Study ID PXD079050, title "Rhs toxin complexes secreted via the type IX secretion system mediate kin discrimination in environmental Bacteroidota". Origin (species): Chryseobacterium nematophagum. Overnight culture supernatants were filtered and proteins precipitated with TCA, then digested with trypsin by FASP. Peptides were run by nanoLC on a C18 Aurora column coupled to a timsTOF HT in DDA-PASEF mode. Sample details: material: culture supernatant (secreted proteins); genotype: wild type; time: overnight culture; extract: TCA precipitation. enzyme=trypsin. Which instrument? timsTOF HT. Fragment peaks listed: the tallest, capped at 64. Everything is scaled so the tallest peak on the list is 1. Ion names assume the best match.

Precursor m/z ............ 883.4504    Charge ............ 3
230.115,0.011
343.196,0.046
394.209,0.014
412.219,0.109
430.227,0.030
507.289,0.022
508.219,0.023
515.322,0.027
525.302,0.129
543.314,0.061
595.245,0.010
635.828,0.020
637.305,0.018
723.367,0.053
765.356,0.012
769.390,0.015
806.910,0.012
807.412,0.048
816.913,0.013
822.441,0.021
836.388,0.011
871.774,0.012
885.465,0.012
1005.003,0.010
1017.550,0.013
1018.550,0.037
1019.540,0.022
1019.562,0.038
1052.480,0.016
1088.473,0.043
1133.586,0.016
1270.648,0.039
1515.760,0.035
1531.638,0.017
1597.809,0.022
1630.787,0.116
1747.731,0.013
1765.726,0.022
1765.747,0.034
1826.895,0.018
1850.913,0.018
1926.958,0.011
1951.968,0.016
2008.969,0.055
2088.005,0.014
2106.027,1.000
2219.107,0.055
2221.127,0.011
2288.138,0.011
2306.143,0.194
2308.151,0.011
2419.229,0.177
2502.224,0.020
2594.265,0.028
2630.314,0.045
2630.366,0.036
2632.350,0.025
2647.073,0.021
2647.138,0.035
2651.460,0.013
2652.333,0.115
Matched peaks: 723.37 y7, 822.44 y8, 1018.55 y10, 1133.59 y11, 1270.65 y12, 635.83 y12²⁺, 1850.91 y18, 1951.97 y19, 2008.97 y20, 1005.00 y20²⁺, 2106.03 y21, 2219.11 y22, 2306.14 y23, 769.39 y23³⁺, 2419.23 y24, 230.12 b2, 343.20 b3, 430.23 b4, 543.31 b5, 1515.76 b15, 1630.79 b16, 1826.90 b18, 2502.22 b25, 2088.01 y21-H2O, 2288.14 y23-H2O, 412.22 b4-H2O, 525.30 b5-H2O, 515.32 a5, 508.22 internal PGTHD, 595.25 internal PGTHDS, 1019.56 y10 13C
Interpretation: TQISIPGTHDSGALHDPVVGPSYTAK
Assignment confidence: 0.99
Mods: none
Matched intensity: 77%
Backbone bonds with an ion: 13 of 25